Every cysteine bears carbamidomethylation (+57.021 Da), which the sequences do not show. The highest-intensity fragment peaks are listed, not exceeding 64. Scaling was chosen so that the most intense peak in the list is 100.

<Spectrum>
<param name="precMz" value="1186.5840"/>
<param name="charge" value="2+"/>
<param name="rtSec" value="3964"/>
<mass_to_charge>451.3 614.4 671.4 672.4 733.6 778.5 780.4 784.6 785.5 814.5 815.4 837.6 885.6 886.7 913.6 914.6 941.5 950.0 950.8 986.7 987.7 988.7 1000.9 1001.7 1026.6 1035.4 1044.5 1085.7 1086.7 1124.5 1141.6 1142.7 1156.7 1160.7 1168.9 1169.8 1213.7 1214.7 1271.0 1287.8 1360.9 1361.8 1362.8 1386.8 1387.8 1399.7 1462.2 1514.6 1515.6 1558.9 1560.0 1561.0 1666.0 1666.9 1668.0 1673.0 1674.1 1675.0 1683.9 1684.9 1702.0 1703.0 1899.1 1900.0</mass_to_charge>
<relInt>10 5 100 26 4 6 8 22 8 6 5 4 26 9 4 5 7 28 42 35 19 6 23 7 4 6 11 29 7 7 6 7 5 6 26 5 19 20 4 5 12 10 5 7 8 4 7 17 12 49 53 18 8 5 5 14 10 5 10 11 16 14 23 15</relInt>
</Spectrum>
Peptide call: VWSTPENPTFQVTTIGYEFR (very high, 99%)
Modified residues: none | Elemental formula: C110H158N26O33 | Matched intensity: 69% | Bond coverage: 14 of 19 | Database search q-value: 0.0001 | Source protein: Uncharacterized protein (Tb11.03.0960, Q387N4) | Residues: 217-236 | Measured neutral mass: 2371.153 Da | Order not fixed by the main ion series: V1-W2, P5-E6, P8-T9, E18-R20
Assignments: 671.4 is y5, 1560.0 is y13 isotope, 1558.9 is y13, 986.7 is y8, 1085.7 is y9, 950.0 is y16 2+, 672.4 is y5 isotope, 885.6 is y7, 1000.9 is y17 2+, 1899.1 is y16, 784.6 is y6, 987.7 is y8 isotope, 1213.7 is y10, 1702.0 is b15, 1900.0 is y16 isotope, 1673.0 is y14, 1703.0 is b15 isotope, 1360.9 is y11, 1044.5 is y18 2+, 1361.8 is y11 isotope, 1683.9 is b15-H2O, 1674.1 is y14 isotope, 451.3 is y3, 886.7 is y7 isotope, 785.5 is y6 isotope, 1386.8 is b12, 1086.7 is y9 isotope, 1142.7 is b10-NH3, 1141.6 is b10-H2O, 814.5 is b7, 614.4 is y4, 1287.8 is b11

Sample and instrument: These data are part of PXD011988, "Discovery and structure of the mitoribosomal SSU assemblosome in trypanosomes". Material from Trypanosoma brucei brucei TREU927 was analysed. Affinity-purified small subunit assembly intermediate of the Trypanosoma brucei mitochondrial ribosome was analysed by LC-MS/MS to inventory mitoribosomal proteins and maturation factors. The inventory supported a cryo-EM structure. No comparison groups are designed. Sample details: strain: TREU927; material: affinity-purified mitoribosomal small subunit assembly intermediate. Enzymatic digestion was performed using trypsin. Spectrometer: LTQ Orbitrap Elite. Fragment masses are of low resolution, good to about 0.5 m/z.